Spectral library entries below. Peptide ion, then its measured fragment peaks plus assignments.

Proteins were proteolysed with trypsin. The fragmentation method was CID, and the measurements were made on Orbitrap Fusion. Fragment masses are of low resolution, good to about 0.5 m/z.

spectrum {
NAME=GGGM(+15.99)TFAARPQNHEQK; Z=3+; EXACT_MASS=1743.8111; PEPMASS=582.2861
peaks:
(275.4, 97) [y2+] (351.1, 183) (385.2, 106) (401.1, 113)
(402.2, 128) [b5-H2O+] (440.7, 212) (452.2, 771) (459.6, 111)
(468.4, 267) (476.5, 106) (478.1, 102) (492.3, 109)
(504.4, 111) (508.2, 100) (509.8, 113) (514.7, 108)
(516.8, 257) (517.7, 115) (518.8, 599) [y8++] (519.6, 261)
(525.7, 861) (526.5, 120) (537.0, 105) (538.5, 555)
(544.8, 910) (545.9, 241) (549.2, 239) [b6-H2O+] (550.6, 335)
(551.7, 113) (552.5, 104) (554.4, 532) [y9++] (555.3, 380)
(558.5, 106) (560.4, 265) (561.6, 115) (564.8, 999)
(565.7, 524) (566.8, 484) (567.9, 205) (570.5, 226)
(571.1, 299) (573.0, 539) (573.9, 963) (574.7, 197)
(576.6, 188) (590.0, 301) [y10++] (645.5, 100) (663.5, 820) [y11++]
(664.4, 298) (667.1, 143) (705.0, 106) (706.5, 119)
(714.1, 807) [y12++] (715.0, 129) (727.3, 220) (733.4, 99)
(735.9, 109) [b14++] (737.2, 133) (786.9, 178) (796.2, 129)
(844.6, 316) [y15++] (870.5, 214) (904.5, 114) (957.5, 351)
}
Match confidence: very high, 99%

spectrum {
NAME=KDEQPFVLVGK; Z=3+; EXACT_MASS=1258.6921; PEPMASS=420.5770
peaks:
(185.1, 75) (186.1, 88) (204.1, 208) [y2+] (208.8, 74)
(217.1, 56) (246.2, 90) (251.2, 68) [b4++] (258.2, 102) [y5++]
(289.3, 58) (299.8, 190) [b5++] (303.2, 262) [y3+] (350.8, 92)
(359.3, 999) (360.2, 53) (373.2, 557) [b3+ or b6++] (375.2, 72)
(379.3, 55) (380.2, 347) [y7++] (381.0, 211) (384.3, 60)
(385.0, 104) (386.3, 87) (389.4, 71) (393.6, 114)
(398.4, 79) [y4-H2O+] (399.7, 256) (402.3, 126) (403.1, 138)
(405.1, 72) (406.0, 119) (407.1, 145) (408.9, 74)
(412.2, 138) (430.3, 206) (433.0, 87) (451.9, 62)
(470.9, 64) (479.4, 159) [b8++] (482.4, 98) (484.2, 76)
(494.4, 80) (501.3, 301) [b4+] (502.2, 136) [b4+ isotope] (513.0, 68)
(515.4, 908) [y5+] (516.4, 226) [y5+ isotope] (518.8, 52) (528.5, 91)
(529.3, 60) (537.5, 214) (538.4, 97) (542.8, 77)
(547.0, 123) (555.8, 169) (572.9, 170) (577.1, 74)
(583.5, 52) (592.2, 63) (598.3, 114) [b5+] (657.4, 61)
(662.5, 57) [y6+] (728.3, 62) (745.3, 117) [b6+] (759.5, 54) [y7+]
}
Match confidence: very high, 99%

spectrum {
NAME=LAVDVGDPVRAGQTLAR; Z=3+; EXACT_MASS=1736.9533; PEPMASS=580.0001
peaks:
(185.1, 76) [b2+] (239.2, 29) (284.2, 43) [b3+] (385.2, 25)
(399.3, 135) [b4+] (400.2, 27) [b4+ isotope] (443.6, 16) (447.5, 15)
(453.3, 16) (460.3, 23) [y4+] (470.4, 37) [a5+] (471.4, 17)
(480.5, 33) (498.3, 169) [b5+] (499.3, 60) [b5+ isotope] (512.6, 17)
(518.9, 313) [y15+++] (519.5, 35) (527.6, 34) (528.9, 17)
(535.1, 263) [y10++] (536.0, 52) (537.3, 22) [b6-H2O+] (542.7, 26)
(544.2, 21) (547.1, 19) (548.1, 26) (550.6, 21)
(554.1, 36) (555.3, 41) [b6+] (559.8, 25) (564.0, 48)
(565.1, 32) (566.2, 25) (567.1, 23) (568.3, 39)
(569.4, 24) (571.0, 25) (572.1, 28) (592.5, 96) [y11++]
(593.3, 45) (620.9, 444) [y12++] (621.5, 521) (622.7, 30)
(670.6, 358) [y13++] (671.5, 105) (672.5, 20) (676.9, 32)
(692.1, 29) (717.3, 15) (719.6, 17) (721.5, 17)
(727.8, 261) [y14++] (728.5, 725) (729.9, 43) (748.5, 15)
(768.8, 36) (777.7, 999) [y15++] (778.5, 295) (779.4, 19)
(796.6, 16) (813.2, 180) [y16++] (814.2, 50) (885.5, 18)
}
Match confidence: very high, 99%

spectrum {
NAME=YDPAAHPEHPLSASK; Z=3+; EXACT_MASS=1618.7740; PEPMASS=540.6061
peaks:
(207.1, 19) (233.1, 64) (234.1, 11) (251.2, 56) [a2+]
(279.1, 139) [b2+] (280.1, 19) (301.8, 14) (377.2, 11)
(407.1, 27) (447.0, 55) [b4+] (448.1, 999) [y13+++] (483.3, 34) [y9++]
(486.5, 12) (508.4, 10) (518.1, 25) [b5+] (522.1, 13)
(523.1, 25) (528.0, 11) (528.9, 15) (530.6, 28)
(531.6, 25) (532.5, 16) (534.0, 46) (551.9, 14)
(587.4, 21) [y11++] (602.4, 15) (623.0, 27) [y12++] (623.8, 13)
(662.6, 14) (671.6, 995) [y13++] (672.6, 111) (701.6, 14)
(702.5, 28) (703.4, 16) (729.0, 42) (730.0, 13)
(893.5, 12)
}
Match confidence: very high, 99%